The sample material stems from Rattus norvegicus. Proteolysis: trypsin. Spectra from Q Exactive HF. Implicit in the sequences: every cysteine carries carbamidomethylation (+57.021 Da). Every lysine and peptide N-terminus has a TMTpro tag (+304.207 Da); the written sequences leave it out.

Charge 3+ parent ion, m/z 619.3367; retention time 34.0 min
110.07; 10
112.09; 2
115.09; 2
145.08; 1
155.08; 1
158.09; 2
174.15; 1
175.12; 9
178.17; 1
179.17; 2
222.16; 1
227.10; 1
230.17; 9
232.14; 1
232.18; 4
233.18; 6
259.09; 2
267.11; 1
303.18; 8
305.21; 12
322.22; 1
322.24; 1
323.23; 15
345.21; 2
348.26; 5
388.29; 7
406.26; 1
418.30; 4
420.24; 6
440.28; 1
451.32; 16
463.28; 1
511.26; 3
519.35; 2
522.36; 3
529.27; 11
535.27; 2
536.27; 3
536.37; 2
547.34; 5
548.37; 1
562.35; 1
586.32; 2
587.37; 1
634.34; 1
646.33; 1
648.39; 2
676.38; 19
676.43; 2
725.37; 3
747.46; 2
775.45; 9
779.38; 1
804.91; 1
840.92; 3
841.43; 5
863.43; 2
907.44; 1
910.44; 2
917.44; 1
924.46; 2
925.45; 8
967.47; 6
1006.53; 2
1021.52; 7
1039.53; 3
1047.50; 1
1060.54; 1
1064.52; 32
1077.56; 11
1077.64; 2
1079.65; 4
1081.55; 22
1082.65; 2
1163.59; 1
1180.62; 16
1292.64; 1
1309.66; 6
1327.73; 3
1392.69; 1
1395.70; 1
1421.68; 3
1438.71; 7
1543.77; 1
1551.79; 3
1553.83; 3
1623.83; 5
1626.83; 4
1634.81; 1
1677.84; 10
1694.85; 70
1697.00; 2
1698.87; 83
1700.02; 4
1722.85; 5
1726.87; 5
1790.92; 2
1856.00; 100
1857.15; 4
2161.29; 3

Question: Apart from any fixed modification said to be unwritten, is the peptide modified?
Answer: No.

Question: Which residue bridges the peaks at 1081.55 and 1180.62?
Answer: They sit 99.07 apart, and that matches valine (V) (residue mass 99.07).

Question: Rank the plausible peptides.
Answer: {"LEEVPGGQGRPEAGR": "99%"}

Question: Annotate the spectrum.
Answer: 112.09 R-NH3 immonium, 158.09 y1-NH3, 175.12 y1, 232.14 y2, 303.18 y3, 305.21 intact tag, 418.30 b1, 511.26 y5-H2O, 519.35 a2, 529.27 y5, 547.34 b2, 646.33 y13-H2O++, 648.39 a3, 676.38 b3, 725.37 y7-NH3, 747.46 a4, 775.45 b4, 910.44 y9-NH3, 967.47 y10-NH3, 1064.52 y11-NH3, 1081.55 y11, 1163.59 y12-NH3, 1180.62 y12, 1292.64 y13-NH3, 1309.66 y13, 1327.73 b10, 1421.68 y14-NH3, 1438.71 y14, 1553.83 b12, 1856.00 precursor

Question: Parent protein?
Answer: Membrane associated guanylate kinase, WW and PDZ domain containing 2 (Magi2, A0A8I6AQ06), residues 1322 to 1336.

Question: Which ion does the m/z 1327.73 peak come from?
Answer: The ion b10 gives the peak at m/z 1327.73; it corresponds to the first 10 residues (LEEVPGGQGR), charge 1+.

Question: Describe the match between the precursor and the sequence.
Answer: Taking 619.3364 as the calculated m/z, the error equals +0.5 ppm.

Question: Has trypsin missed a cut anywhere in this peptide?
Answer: Count: 0.